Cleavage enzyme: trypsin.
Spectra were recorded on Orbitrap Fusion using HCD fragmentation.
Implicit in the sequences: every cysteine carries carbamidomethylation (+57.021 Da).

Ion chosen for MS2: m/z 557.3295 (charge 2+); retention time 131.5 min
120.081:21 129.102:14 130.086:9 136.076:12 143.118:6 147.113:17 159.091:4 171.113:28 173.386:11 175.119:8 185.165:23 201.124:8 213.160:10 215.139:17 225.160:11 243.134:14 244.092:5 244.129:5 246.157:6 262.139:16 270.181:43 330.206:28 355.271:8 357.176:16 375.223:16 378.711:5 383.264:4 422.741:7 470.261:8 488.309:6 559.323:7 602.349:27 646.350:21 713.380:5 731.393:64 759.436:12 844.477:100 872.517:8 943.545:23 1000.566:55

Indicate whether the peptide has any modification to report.
No, there is none to report.

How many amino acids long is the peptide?
The peptide has 10 residues.

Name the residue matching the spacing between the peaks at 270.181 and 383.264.
A gap of 113.083 fits leucine or isoleucine (L/I), residue mass 113.084.

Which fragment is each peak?
y1 +K 147.113; y2 +D 262.139; y3 +L 375.223; y4 +L 488.309; y5 +N 602.349; y6 +E 731.393; y7 +I 844.477; y7^2 422.741; y8 +V 943.545; y9 +G 1000.566; b2 +LG 171.113; b3 +V 270.181; b4 +I 383.264; y1-H2O 129.102; y1-NH3 130.086; y2-H2O 244.129; y6-H2O 713.380; a2 143.118; a4 355.271; int. VI-CO 185.165; int. VI 213.160; int. IE-CO 215.139; int. IE 243.134; int. EN 244.092; int. IEN 357.176; int. IENL 470.261

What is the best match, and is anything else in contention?
LGVIENLLDK [confident]

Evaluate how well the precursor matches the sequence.
Calculation gives m/z 557.3293, hence an error of +0.3 ppm.

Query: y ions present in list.
y1, y2, y3, y4, y5, y6, y7, y8 and y9.